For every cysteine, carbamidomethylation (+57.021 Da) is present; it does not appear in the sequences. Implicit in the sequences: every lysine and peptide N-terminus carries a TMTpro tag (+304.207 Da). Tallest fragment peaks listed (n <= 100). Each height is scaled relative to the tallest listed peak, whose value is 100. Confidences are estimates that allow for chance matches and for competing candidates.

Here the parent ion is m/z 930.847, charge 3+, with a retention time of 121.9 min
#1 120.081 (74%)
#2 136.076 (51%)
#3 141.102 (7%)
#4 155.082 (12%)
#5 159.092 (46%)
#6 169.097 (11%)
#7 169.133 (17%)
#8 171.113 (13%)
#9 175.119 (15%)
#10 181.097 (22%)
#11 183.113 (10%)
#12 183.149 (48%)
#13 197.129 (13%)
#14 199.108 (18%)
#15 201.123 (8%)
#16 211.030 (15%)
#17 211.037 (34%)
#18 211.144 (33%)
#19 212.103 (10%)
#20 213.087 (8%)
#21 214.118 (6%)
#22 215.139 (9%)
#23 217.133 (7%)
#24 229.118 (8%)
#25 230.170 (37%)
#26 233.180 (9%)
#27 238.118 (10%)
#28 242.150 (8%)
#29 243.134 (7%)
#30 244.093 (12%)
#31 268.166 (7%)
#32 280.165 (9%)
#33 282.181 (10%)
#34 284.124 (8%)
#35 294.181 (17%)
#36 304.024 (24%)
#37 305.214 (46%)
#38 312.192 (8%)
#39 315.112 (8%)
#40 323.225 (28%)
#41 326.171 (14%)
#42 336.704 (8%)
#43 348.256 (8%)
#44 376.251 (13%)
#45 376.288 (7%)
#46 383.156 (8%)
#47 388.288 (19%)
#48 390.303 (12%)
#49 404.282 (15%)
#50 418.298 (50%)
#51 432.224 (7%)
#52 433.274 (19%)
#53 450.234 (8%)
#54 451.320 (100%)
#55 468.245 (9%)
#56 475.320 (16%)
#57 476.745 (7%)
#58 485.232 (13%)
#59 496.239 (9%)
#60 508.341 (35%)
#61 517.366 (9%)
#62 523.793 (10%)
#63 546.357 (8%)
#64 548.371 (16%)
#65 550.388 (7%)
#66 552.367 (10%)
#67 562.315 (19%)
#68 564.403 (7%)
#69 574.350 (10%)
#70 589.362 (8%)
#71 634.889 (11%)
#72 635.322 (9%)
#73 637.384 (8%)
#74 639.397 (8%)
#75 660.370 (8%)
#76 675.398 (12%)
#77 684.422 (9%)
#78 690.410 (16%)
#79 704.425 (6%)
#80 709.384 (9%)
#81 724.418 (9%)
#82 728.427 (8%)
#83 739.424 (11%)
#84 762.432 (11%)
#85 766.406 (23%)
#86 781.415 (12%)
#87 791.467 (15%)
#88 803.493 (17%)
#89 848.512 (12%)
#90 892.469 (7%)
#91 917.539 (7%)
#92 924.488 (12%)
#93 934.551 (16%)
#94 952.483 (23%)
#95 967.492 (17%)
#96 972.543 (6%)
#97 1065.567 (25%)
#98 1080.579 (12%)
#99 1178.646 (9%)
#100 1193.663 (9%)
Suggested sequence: QEFGWIIPTLM[Oxidation]GYPLSEGK
Confidence in the match: 90%
Mods: oxidation on M11
Calculated monoisotopic mass: 2789.4959 Da
Explained intensity: 35%
Cleavages seen: 12 of 18
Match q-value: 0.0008
Precursor neutral mass: 2789.519 Da
Order not shown by the fragments: P8-Y13, P14-L15
Fragment assignments: imm. F at 120.08, imm. Y at 136.08, imm. W at 159.09, internal-IPT-18 at 294.18, intact tag at 305.21, internal-IPT at 312.19, b1 at 433.27, y1 at 451.32, y2 at 508.34, b2 at 562.32, y3 at 637.38, b3 at 709.38, y4 at 724.42, b4 at 766.41, a5 at 924.49, y6 at 934.55, b5 at 952.48, b6 at 1065.57, b7 at 1178.65

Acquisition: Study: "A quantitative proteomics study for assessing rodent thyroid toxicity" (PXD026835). The sample analysed here came from Rattus norvegicus. Recorded for this sample: strain: Wistar (RjHan:WI), male; material: liver; fraction: 1. Protease for the digest: trypsin. For these measurements the instrument was Q Exactive HF and fragmentation was done by HCD.